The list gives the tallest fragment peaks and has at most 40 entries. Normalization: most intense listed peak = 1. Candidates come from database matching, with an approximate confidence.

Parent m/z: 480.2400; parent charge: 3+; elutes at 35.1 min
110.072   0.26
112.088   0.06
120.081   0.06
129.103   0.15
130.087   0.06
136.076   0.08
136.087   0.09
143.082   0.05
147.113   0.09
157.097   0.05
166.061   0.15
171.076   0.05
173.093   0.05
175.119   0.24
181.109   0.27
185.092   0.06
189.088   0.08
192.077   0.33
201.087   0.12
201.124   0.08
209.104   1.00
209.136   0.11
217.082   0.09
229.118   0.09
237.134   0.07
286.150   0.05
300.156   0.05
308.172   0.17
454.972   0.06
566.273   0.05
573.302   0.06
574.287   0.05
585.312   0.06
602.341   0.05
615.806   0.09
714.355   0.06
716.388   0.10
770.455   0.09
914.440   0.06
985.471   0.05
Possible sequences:
  AHVEAAEEAARER (fairly high, 90%)
Chemical formula: C58H95N21O22
Calculated mass: 1437.6961 Da
Bonds covered: 4 of 12
Protein: E3 ubiquitin-protein ligase TRIM56 (TRIM56, Q9BRZ2)
Peak labels: 209.104 b2; 181.109 a2; 110.072 H immonium; 175.119 y1; 308.172 b3; 201.087 internal EA; 615.806 y11²⁺; 229.118 internal VE; 201.124 internal VE-CO; 237.134 internal HV; 714.355 y6-NH3; 585.312 y5-NH3; 914.440 y8-NH3; 112.088 R-NH3 immonium; 566.273 y10²⁺; 300.156 internal VEA; 173.093 internal EA-CO; 602.341 y5; 143.082 internal AA; 985.471 y9-NH3; 286.150 y2-H2O

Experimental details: The sample was prepared from Homo sapiens. Sample conditions: strain: HEK293T; material: cells; method: Q Exactive, data-dependent MS/MS. Protease: trypsin. For these spectra the fragmentation method was HCD.